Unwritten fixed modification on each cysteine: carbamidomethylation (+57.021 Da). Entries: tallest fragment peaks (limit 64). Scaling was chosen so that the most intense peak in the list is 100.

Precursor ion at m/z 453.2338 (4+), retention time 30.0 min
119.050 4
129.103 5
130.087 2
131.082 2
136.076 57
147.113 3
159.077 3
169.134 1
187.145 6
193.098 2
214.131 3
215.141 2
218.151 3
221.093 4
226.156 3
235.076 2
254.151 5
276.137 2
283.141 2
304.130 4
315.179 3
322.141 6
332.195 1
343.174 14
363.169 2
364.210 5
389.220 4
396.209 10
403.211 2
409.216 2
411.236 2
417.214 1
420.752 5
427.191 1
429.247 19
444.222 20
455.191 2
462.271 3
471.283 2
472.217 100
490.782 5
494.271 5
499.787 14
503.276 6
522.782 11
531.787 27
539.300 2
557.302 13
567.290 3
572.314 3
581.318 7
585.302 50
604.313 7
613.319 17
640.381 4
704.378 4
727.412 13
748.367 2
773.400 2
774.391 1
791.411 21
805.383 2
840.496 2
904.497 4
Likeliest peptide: RGEEIYGTISM(ox)KPNAK [99%]
Modifications: oxidation on M11; Formula: C77H128N22O26S; Precursor mass error: -1.6 ppm; Explained intensity: 91%; Source protein: Protein arginine N-methyltransferase 8 (PRMT8, Q9NR22); Position in protein: 350-365; Organism: Homo sapiens; Observed mass: 1808.906 Da
Fragment assignments: 147.113: y1 | 218.151: y2 | 332.195: y3 | 429.247: y4 | 704.378: y6 | 791.411: y7 | 396.209: y7^2 | 904.497: y8 | 503.276: y9^2 | 531.787: y10^2 | 613.319: y11^2 | 409.216: y11^3 | 214.131: b2 | 343.174: b3 | 472.217: b4 | 585.302: b5 | 748.367: b6 | 805.383: b7 | 129.103: y1-18 | 130.087: y1-17 | 411.236: y4-18 | 640.381: y6-64 | 727.412: y7-64 | 773.400: y7-18 | 774.391: y7-17 | 364.210: y7-64^2 | 840.496: y8-64 | 494.271: y9-18^2 | 499.787: y10-64^2 | 522.782: y10-18^2 | 581.318: y11-64^2 | 604.313: y11-18^2 | 455.191: b4-17 | 567.290: b5-18 | 315.179: a3 | 444.222: a4 | 131.082: internal GT-28 | 159.077: internal GT | 187.145: internal TI-28 | 193.098: internal YG-28 | 215.141: internal TI | 221.093: internal YG | 226.156: internal KP | 235.076: internal SM(ox) | 276.137: internal M(ox)K | 283.141: internal PNA | 304.130: internal YGT-18 | 322.141: internal YGT | 363.169: internal SM(ox)K | 136.076: imm Y

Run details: Sampled organism(s): Homo sapiens. Proteolysis: trypsin. The peptide ions were fragmented by HCD.